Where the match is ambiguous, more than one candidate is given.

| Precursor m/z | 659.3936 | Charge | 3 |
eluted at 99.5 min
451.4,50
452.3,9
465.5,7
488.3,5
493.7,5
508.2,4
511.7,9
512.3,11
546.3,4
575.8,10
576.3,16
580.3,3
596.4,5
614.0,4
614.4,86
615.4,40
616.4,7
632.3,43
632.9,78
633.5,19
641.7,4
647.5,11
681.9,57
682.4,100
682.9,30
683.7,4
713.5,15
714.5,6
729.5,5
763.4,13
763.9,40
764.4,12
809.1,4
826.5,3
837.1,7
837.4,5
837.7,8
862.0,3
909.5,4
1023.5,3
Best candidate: (tmtpro)-YVDQVLQLVYK(tmtpro)
Conf.: 99%
PTMs: a TMTpro tag on the N-terminus and a TMTpro tag on K11 | Elemental formula: C81[13C]14H152N16[15N]4O24 | Mass error: -2.5 ppm | Intensity explained: 61% | From protein: Cation-independent mannose-6-phosphate receptor (IGF2R, P11717) | Position in protein: 1583-1593 | Observed mass: 1975.159 Da | Order taken from the database: Y1-D3, Q4-V5
Fragment assignments:
y1 451.4
y1 iso1 452.3
b6^2 511.7
b7^2 576.3
y2-H2O 596.4
y2 614.4
y2 iso1 615.4
b8^2 632.3
b9^2 681.9
b3 682.4
y3 713.5
y3 iso1 714.5
b10^2 763.4
y4 826.5
b5 909.5

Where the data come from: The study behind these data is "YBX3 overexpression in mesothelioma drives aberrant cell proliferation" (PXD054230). The sample analysed here came from Homo sapiens. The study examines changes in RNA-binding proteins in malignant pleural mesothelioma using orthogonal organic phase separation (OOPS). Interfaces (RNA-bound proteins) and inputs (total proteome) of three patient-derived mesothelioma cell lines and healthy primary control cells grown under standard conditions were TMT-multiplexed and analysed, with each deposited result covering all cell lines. Experimental condition: material: cultured cells; mixed conditions: mesothelioma patient-derived cell lines 7T, 8T, 13T and healthy primary control cells. Peptides were produced with trypsin as the protease. Which instrument and fragmentation? Orbitrap Fusion Lumos and CID. Fragment m/z values are accurate only to about 0.5.